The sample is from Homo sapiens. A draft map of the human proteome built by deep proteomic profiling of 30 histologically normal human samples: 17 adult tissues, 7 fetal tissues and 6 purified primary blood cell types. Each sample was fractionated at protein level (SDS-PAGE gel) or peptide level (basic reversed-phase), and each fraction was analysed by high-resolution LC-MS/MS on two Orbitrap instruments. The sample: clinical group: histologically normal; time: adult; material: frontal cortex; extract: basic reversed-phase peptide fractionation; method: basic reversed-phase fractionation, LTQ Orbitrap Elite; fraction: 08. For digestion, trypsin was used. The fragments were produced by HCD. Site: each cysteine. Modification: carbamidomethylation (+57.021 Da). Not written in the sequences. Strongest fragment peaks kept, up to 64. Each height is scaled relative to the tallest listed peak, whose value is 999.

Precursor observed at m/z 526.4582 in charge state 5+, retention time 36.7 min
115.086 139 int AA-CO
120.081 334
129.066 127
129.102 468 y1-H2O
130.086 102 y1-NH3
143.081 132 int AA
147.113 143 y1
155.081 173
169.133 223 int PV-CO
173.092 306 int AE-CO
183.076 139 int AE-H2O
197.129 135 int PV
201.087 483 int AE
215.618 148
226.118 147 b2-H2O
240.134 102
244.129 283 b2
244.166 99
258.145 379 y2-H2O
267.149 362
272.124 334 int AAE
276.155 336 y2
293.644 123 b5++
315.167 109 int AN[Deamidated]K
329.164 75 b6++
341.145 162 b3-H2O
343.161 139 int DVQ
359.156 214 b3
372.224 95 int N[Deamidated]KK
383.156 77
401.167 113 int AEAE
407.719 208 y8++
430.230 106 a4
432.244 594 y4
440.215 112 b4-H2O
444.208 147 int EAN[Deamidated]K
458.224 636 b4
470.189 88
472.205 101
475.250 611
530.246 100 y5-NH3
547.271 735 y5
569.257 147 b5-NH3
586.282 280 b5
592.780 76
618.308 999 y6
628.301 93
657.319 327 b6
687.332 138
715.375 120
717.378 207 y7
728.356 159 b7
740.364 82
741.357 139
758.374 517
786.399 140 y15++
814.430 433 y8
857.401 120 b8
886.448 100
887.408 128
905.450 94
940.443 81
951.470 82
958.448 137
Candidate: KDDVQAAEAEAN[Deamidated]KKDEAPVADGVEK (0.99)
Error: -0.6 ppm | Share of listed intensity explained: 72% | Bond coverage: 15 of 24 | Protein: Neuromodulin (GAP43, P17677) | Location: 56-80 | Precursor neutral mass: 2627.255 Da | Residues whose order the peaks leave open: K1-D2, A9-E10, A11-A17, G22-V23